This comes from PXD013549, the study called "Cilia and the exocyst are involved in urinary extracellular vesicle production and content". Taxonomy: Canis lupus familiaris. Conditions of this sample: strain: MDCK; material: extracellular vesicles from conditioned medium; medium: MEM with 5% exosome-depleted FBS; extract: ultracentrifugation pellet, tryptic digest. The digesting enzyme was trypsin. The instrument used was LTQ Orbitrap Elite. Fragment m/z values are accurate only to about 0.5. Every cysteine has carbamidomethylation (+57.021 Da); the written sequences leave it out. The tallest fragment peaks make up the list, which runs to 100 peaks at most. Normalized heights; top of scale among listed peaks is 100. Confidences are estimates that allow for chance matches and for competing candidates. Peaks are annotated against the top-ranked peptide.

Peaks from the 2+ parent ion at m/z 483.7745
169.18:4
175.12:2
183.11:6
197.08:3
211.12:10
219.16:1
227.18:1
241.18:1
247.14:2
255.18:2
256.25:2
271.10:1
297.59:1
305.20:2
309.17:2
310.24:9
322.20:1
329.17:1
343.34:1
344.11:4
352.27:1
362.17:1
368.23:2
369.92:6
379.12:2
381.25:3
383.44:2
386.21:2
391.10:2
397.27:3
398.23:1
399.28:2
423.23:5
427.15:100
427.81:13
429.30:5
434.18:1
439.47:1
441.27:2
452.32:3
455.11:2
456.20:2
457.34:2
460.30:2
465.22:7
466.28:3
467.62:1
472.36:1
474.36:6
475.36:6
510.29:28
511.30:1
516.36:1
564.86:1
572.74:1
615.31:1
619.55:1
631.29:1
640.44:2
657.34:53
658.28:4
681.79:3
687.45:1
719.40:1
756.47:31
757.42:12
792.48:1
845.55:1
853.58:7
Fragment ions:
423.23	y3 +TFR
510.29	y4 +S
657.34	y5 +F
756.47	y6 +V
853.58	y7 +P
427.15	y7++
211.12	b2 +LP
310.24	b3 +V
183.11	a2
429.30	a4
511.30	y4 M+1
658.28	y5 M+1
757.42	y6 M+1
Peptide matches: {"LPVFSTFR": "99%"}
Mods: none; Calculated mass: 965.5335 Da; Error: +1.0 ppm; Explained intensity: 68%; Backbone bonds with an ion: 5 of 7; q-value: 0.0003; Neutral mass: 965.534 Da